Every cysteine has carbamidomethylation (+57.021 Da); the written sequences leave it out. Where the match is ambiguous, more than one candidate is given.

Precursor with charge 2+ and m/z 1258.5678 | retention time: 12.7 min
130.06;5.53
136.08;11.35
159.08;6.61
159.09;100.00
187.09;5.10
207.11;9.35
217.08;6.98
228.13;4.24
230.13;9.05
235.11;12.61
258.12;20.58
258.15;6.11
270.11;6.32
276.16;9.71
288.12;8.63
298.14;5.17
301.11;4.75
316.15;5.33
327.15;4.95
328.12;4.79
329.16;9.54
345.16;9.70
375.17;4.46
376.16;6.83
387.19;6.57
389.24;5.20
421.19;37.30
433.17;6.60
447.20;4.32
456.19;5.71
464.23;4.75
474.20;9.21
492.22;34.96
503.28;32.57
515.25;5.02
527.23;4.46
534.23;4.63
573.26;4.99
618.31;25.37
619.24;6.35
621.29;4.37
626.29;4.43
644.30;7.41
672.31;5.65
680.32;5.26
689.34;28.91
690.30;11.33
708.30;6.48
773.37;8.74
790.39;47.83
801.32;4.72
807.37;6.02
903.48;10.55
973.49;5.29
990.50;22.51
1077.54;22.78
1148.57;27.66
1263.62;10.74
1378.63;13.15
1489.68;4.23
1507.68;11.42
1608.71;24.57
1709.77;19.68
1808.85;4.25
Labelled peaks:
y2 +EK 276.16
y3 +L 389.24
y4 +N 503.28
y5 +D 618.31
y6 +A 689.34
y7 +T 790.39
y8 +L 903.48
y9 +S 990.50
y10 +S 1077.54
y11 +A 1148.57
y12 +D 1263.62
y13 +D 1378.63
y14 +E 1507.68
y15 +T 1608.71
y16 +T 1709.77
y17 +V 1808.85
b2 +YA 235.11
b3 +W 421.19
b4 +A 492.22
b6 +SE 708.30
b7 +V 807.37
y2-H2O 258.15
y7-NH3 773.37
y9-NH3 973.49
y14-H2O 1489.68
b6-H2O 690.30
a2 207.11
a4 464.23
internal AS 159.08
internal SE 217.08
internal NL 228.13
internal ASE-H2O 270.11
internal ASE 288.12
internal SEV-H2O 298.14
internal ADN 301.11
internal SEV 316.15
internal WAS-H2O 327.15
internal AWA 329.16
internal WAS 345.16
internal ASEV 387.19
internal WASE 474.20
immonium Y 136.08
immonium W 159.09
Proposed sequence: YAWASEVTTEDDASSLTADNLEK
P(correct): 99%
Chemical formula: C107H162N26O44 | Theoretical neutral mass: 2515.1238 Da | Precursor error: -1.1 ppm | Share of listed intensity explained: 84% | Bonds covered: 19 of 22 | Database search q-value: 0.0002 | Residues whose order the peaks leave open: Y1-A2, S5-E6, E22-K23

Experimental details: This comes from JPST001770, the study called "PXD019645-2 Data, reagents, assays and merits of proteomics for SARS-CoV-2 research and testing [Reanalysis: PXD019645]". Proteins were cut into peptides with trypsin. The spectra were recorded on Orbitrap Fusion Lumos.